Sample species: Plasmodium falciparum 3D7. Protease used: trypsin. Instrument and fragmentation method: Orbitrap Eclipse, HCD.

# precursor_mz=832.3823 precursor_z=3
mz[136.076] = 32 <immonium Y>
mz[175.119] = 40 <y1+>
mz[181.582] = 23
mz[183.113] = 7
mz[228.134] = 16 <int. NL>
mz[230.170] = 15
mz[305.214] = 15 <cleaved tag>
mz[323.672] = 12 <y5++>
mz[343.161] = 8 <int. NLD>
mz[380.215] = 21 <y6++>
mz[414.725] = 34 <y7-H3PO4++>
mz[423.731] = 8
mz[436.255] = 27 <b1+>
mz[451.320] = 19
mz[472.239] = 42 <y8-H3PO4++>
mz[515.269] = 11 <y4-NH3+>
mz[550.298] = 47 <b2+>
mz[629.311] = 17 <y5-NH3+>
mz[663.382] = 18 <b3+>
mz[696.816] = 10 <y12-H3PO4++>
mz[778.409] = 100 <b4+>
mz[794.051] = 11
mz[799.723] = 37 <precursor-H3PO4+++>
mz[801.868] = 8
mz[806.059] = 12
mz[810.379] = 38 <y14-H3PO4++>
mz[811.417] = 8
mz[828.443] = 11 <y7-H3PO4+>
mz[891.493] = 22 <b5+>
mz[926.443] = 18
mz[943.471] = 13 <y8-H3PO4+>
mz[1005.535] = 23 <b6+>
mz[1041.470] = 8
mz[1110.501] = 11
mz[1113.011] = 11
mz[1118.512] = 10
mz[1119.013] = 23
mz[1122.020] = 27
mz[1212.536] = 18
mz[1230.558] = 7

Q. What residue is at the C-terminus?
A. Arginine (R).

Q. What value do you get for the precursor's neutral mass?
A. The m/z less the proton mass (1.00728), all multiplied by 3, is 2494.125 Da.

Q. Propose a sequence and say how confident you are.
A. [+304.2071]-MNLDLNYGNDDS[+79.9663]LNNSRR
P(correct): 99%